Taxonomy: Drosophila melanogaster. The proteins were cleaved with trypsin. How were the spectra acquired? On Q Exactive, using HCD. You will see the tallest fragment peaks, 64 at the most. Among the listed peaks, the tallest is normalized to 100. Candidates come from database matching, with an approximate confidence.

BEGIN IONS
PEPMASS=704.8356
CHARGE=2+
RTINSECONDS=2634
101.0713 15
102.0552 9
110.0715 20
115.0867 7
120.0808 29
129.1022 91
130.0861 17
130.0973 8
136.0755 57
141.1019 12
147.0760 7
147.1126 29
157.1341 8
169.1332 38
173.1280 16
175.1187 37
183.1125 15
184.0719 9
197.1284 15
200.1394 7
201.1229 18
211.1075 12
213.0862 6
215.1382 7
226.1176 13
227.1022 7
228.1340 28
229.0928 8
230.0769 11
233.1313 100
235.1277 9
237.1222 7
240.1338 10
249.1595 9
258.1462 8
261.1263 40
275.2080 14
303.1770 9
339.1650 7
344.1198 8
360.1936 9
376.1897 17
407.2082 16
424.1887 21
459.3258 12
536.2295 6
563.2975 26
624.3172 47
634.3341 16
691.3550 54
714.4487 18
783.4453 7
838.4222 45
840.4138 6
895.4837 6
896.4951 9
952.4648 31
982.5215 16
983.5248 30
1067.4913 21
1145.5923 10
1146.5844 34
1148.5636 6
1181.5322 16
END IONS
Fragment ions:
691.3550 y7
838.4222 y8
175.1187 y1
952.4648 y9
120.0808 imm(F)
228.1340 b2
563.2975 y5
1067.4913 y10
634.3341 y6
1181.5322 y11
407.2082 y3
211.1075 b2-NH3
240.1338 GVT-H2O internal
344.1198 NNN[Deamidated] internal
258.1462 GVT internal
200.1394 a2
Sequences that fit:
1) INNN[Deamidated]NFGAGVTMR 95%
Formula: C58H93N19O20S | Precursor error: +0.1 ppm | Intensity explained: 29% | Backbone bonds with an ion: 9 of 12 | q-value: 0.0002 | Protein match: cyclin-dependent kinase (Eip63E, Q7KM03) | Residues: 11-23 | Species: Drosophila melanogaster | Residues the ladder does not order: I1-N2, G9-V10, T11-M12